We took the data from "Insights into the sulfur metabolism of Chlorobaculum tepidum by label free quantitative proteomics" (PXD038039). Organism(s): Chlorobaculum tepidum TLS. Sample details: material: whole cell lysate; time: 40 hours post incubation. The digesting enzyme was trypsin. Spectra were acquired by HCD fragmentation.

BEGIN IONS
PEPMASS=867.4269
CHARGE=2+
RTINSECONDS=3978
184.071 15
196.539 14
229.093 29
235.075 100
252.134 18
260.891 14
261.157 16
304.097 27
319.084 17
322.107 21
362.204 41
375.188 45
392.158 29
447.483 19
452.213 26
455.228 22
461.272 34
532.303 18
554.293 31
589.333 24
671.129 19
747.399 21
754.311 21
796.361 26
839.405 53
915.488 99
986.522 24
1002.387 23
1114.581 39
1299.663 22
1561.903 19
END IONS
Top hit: M(ox)SSLGQGAAPASAGAVTGGK
Match probability: 0.99
PTMs: oxidation on M1
Share of listed intensity explained: 55%
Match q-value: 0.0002
Protein: Cytochrome b6-f complex iron-sulfur subunit (petC, Q9F722)
Residues: 13-32
Taxon: Chlorobaculum tepidum
Fragment annotation: 261.157 [y3], 362.204 [y4], 461.272 [y5], 532.303 [y6], 589.333 [y7], 747.399 [y9], 915.488 [y11], 986.522 [y12], 1114.581 [y14], 1299.663 [y16], 235.075 [b2], 322.107 [b3], 304.097 [b3-H2O], 455.228 [PASAGA internal]